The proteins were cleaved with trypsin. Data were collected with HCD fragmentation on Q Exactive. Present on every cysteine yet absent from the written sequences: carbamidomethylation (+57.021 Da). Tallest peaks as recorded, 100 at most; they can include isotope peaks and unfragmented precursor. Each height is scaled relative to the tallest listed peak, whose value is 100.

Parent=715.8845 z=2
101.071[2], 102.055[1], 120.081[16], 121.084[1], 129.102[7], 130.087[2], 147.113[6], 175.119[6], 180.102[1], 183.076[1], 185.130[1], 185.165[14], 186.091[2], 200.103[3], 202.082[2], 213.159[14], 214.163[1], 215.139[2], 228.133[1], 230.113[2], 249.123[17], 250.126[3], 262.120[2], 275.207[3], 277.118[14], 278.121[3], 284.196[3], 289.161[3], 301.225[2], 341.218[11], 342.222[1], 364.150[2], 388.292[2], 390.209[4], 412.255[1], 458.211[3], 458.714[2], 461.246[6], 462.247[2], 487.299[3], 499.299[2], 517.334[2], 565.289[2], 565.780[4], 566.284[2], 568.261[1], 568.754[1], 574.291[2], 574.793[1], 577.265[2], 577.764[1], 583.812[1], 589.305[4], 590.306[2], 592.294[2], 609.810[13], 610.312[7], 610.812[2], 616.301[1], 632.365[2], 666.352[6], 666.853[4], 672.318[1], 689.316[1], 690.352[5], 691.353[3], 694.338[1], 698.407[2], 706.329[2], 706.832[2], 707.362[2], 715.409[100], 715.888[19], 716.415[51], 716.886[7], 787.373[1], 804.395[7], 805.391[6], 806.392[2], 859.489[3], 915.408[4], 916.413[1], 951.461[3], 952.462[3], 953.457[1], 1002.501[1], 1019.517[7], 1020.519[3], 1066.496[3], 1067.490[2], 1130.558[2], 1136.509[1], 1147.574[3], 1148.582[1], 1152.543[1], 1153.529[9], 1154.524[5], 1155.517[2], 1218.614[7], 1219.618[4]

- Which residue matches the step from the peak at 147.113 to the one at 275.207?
  The residue mass of lysine (K) is 128.095, which matches the gap of 128.094.

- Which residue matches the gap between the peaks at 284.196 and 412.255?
  Between the peaks lies a gap of 128.059, matching glutamine (Q), for which the residue mass is 128.059.

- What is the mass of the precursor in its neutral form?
  A neutral mass of 1429.754 Da follows from (m/z − 1.00728) × 2.

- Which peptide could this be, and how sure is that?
  #1 VLAQCNIDELKK	0.99

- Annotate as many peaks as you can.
  y1 at 147.113 | y2 at 275.207 | y3 at 388.292 | y4 at 517.334 | y5 at 632.365 | y7 at 859.489 | y8 at 1019.517 | y9 at 1147.574 | y9^2 at 574.291 | y10 at 1218.614 | y10^2 at 609.810 | y11^2 at 666.352 | b2 at 213.159 | b3 at 284.196 | b4 at 412.255 | y1-H2O at 129.102 | y1-NH3 at 130.087 | y9-NH3 at 1130.558 | y9-H2O^2 at 565.289 | y9-NH3^2 at 565.780 | a2 at 185.165 | precursor^2 at 715.888 | imm Q at 101.071 | imm E at 102.055 | b2 13C at 214.163 | y9-NH3^2 13C at 566.284 | y9^2 13C at 574.793 | y10^2 13C at 610.312 | y10^2 13C2 at 610.812 | y11^2 13C at 666.853 | y8 13C at 1020.519 | y9 13C at 1148.582 | y10 13C at 1219.618
Another precursor seems to contribute: FESNFNTQATNR (2+), giving y1 at 175.119 | b2 at 277.118 | y2 at 289.161 | b3 at 364.150 | y3 at 390.209 | y4 at 461.246 | y5 at 589.305 | y6 at 690.352 | y7 at 804.395 | y8 at 951.461 | y10 at 1152.543